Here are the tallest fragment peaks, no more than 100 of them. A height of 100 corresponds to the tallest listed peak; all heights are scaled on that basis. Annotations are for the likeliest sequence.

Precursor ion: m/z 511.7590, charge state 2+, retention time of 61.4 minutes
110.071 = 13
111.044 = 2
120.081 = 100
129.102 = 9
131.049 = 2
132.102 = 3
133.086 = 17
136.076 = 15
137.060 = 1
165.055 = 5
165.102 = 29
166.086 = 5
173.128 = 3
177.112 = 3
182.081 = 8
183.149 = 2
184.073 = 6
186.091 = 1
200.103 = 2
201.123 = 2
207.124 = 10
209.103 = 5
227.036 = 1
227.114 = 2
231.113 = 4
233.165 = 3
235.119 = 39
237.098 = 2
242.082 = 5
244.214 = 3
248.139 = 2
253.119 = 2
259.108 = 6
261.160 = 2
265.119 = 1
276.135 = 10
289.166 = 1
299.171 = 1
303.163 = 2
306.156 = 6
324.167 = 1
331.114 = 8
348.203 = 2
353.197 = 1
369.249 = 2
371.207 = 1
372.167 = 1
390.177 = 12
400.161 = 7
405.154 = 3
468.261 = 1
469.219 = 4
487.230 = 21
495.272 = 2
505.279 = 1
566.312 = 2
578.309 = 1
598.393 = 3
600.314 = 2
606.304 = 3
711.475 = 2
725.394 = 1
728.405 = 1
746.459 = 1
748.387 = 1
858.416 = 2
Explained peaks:
immonium H: 110.071
immonium F: 120.081
immonium Y: 136.076
y1: 182.081
int(PH-28): 207.124
int(HA): 209.103
int(FL-28): 233.165
int(PH): 235.119
a2: 248.139
y2: 253.119
b2-17: 259.108
int(FL): 261.160
b2: 276.135
int(PHA): 306.156
int(LPH): 348.203
y3-18: 372.167
y3: 390.177
y4-18: 469.219
y4: 487.230
int(FLPH): 495.272
y5: 600.314
y7-17: 858.416
Rank 1: FQFLPHAY (near certain, 99%)
Mods: none; Molecular formula: C52H67N11O11; Calculated monoisotopic mass: 1021.5022 Da; Mass error: +1.3 ppm; Bonds covered: 6 of 7; Protein's organism: Homo sapiens; Neutral mass: 1021.503 Da

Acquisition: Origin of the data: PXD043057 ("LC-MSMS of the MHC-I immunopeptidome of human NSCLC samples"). This sample is of Homo sapiens origin. Experimental condition: material: lung tumor tissue; clinical group: non-small cell lung carcinoma; extract: MHC class I immunoprecipitation (W6/32), eluted peptides. The peptides were measured without protease digestion. Instrument of acquisition: orbitrap.